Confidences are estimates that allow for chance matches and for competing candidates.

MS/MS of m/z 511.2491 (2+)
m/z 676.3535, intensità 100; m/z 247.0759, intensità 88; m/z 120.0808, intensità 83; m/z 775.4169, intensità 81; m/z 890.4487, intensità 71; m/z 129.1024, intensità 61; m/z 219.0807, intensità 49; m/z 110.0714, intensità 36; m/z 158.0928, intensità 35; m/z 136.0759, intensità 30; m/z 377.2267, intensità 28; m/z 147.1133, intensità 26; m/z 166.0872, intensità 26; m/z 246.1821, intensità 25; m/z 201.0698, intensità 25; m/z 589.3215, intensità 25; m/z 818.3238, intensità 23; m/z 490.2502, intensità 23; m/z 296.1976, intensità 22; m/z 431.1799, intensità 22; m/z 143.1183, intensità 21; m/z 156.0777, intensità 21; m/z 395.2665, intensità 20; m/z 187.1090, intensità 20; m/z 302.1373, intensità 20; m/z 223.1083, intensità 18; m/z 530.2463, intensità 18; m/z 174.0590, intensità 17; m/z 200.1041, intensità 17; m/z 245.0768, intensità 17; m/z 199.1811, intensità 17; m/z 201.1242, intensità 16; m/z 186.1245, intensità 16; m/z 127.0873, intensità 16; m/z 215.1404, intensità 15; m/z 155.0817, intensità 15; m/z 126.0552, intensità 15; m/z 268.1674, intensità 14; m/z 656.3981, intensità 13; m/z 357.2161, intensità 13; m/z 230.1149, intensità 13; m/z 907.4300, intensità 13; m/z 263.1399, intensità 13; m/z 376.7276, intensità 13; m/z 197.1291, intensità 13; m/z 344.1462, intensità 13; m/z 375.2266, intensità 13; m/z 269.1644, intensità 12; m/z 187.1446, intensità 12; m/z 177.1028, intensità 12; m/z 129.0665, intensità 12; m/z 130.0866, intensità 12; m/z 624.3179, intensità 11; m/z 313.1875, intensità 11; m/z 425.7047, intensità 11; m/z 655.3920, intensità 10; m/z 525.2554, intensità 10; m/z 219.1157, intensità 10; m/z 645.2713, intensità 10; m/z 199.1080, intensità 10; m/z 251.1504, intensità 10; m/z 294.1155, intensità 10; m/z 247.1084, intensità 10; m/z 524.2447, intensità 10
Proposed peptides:
1. MDVSVDEVK (prob. 99%)
Formula: C42H72N10O17S
Error: +3.8 ppm
Explained intensity: 43%
Bonds covered: 8 of 8
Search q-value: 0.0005
Taxon: Danio rerio
Peptide ends: one end was not made by the enzyme
Peak labels: 147.11 is y1 | 246.18 is y2 | 375.23 is y3 | 490.25 is y4 | 589.32 is y5 | 676.35 is y6 | 775.42 is y7 | 890.45 is y8 | 247.08 is b2 | 129.10 is y1-H2O | 130.09 is y1-NH3 | 357.22 is y3-H2O | 219.08 is a2 | 302.14 is DVS internal | 344.15 is VDE internal | 431.18 is SVDE internal

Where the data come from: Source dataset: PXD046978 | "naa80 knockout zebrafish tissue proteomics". Source species: Danio rerio. Zebrafish carrying CRISPR knockout alleles of naa80, the actin N-terminal acetyltransferase, were used to test whether Naa80 acetylates actins in vivo. Skeletal muscle, heart and gut from wild-type, heterozygous and homozygous (two allele) adult fish were analysed by shotgun proteomics to read actin N-terminal acetylation status. The sample: material: gut; genotype: wild type. The digesting enzyme was trypsin. Spectra were acquired by HCD fragmentation; the instrument was Orbitrap Exploris 480.